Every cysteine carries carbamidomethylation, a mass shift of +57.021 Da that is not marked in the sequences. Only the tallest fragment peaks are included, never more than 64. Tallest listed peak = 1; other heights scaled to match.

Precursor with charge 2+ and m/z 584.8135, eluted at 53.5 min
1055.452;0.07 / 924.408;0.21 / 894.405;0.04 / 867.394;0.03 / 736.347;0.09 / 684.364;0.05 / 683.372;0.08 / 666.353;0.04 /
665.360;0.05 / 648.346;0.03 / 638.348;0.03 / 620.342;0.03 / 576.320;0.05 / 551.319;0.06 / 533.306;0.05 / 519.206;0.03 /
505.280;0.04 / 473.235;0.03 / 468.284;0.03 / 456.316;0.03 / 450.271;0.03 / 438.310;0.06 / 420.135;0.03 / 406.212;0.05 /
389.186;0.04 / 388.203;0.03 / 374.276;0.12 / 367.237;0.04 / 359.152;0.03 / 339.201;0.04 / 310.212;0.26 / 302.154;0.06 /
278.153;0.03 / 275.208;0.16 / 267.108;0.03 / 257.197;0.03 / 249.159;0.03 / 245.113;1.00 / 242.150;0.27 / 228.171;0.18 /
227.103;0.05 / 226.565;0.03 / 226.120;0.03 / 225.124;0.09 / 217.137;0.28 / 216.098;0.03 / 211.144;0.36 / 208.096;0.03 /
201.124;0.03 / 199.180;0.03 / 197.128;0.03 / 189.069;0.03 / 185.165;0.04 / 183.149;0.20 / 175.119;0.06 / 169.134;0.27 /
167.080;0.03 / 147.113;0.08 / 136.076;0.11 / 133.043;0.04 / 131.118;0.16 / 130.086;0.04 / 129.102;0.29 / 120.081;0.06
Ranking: {"IQPIVGTTNPE": "tentative, 45%"}
Observed mass: 1167.612 Da
Interpreted peaks: b2-NH3 225.12; y2-H2O 227.10; b2 242.15; y2 245.11; internal PIV 310.21; b3 339.20; y3 359.15; internal PIVG 367.24; internal PIVGT 468.28

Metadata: The biological material was derived from Fervidobacterium pennivorans DSM 9078. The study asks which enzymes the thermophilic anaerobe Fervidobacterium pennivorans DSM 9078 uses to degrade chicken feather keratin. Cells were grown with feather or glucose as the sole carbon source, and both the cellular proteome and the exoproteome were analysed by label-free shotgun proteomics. Sample details: strain: DSM 9078; genome: CP003260. Cleavage enzyme: trypsin. Acquisition instrument: Orbitrap Exploris 480.